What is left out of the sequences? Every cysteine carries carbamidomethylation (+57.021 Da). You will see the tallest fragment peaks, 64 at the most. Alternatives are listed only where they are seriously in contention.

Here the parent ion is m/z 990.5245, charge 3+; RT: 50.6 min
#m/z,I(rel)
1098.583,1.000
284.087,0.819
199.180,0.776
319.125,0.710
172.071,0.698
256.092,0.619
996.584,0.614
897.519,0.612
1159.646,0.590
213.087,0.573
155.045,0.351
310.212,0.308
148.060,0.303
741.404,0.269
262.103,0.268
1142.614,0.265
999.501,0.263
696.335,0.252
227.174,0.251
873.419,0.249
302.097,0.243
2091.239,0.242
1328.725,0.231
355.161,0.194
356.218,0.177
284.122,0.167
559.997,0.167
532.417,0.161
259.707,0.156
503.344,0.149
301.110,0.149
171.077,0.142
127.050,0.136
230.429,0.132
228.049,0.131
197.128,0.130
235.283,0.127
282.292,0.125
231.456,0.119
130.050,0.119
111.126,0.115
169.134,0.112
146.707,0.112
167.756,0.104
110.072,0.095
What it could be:
#1 LIEVDKDWVPDAAGTSLYVRPVLIGNE - 0.90
Mods: none; Elemental formula: C135H213N33O42; Precursor error: -1.0 ppm; Intensity explained: 61%; Bonds covered: 9 of 26; Protein: Branched-chain-amino-acid aminotransferase, mitochondrial (BCAT2, O15382); Protein's organism: Homo sapiens; Measured neutral mass: 2968.552 Da
Ions assigned:
- y1-H2O, 130.050
- y1, 148.060
- int VP-CO, 169.134
- int GN, 172.071
- int VP, 197.128
- a2, 199.180
- int PD, 213.087
- b2, 227.174
- y2, 262.103
- int PDA, 284.122
- y3-H2O, 301.110
- y3-NH3, 302.097
- int PVL, 310.212
- y3, 319.125
- int PDAA, 355.161
- b3, 356.218
- y8, 897.519
- y9, 996.584
- b9, 1098.583
- y10-NH3, 1142.614
- y10, 1159.646

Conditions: The sample analysed here came from Homo sapiens. Fragment ions were generated by HCD.